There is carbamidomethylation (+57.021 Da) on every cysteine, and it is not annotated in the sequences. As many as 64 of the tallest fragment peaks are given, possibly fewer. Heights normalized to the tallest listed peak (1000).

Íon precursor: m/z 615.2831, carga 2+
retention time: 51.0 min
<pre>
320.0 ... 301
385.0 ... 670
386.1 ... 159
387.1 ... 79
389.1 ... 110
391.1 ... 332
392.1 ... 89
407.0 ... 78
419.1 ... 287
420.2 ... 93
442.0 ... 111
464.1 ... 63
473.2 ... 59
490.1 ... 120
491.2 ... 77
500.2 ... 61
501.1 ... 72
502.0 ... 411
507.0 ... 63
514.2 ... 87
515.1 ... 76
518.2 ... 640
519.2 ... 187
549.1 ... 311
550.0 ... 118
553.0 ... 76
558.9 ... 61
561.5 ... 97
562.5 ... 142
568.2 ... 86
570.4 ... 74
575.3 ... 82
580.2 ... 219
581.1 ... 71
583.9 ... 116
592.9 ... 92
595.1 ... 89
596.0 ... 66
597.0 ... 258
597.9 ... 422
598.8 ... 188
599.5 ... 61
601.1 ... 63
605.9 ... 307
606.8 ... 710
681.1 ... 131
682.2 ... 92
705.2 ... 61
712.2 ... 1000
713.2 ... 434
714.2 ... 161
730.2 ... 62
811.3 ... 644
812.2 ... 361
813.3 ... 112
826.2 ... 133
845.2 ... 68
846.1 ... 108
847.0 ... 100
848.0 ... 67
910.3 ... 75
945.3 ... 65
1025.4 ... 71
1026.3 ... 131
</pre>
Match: FGDVVYCANGK [confident, 99%]
Intensity explained: 47% | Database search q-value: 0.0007 | Precursor neutral mass: 1228.552 Da | Order taken from the database: F1-G2, A8-N9, G10-K11
Assignments: 320.0 = b3, 389.1 = y4, 391.1 = a4, 419.1 = b4, 420.2 = b4 M+1, 500.2 = b5-H2O, 518.2 = b5, 519.2 = b5 M+1, 549.1 = y5, 550.0 = y5 M+1, 605.9 = parent-H2O^2+, 681.1 = b6, 712.2 = y6, 713.2 = y6 M+1, 811.3 = y7, 812.2 = y7 M+1, 910.3 = y8, 1025.4 = y9, 1026.3 = b9

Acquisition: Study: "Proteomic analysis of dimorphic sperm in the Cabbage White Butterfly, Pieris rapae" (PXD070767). The sample under study is from Pieris rapae rapae. The study characterizes the sperm proteome of the Cabbage White butterfly, comparing fertilizing eupyrene sperm with anucleate apyrene sperm. Sperm morphs were separated by panning from wild-caught adult males, pooled three males per biological replicate (six per morph), and analyzed label-free with technical replicates. Experimental condition: health: wild-caught adult male. The sample was digested using trypsin. Acquired on Orbitrap Fusion Lumos with CID. Fragments were measured at unit resolution, so match them within 0.5 m/z.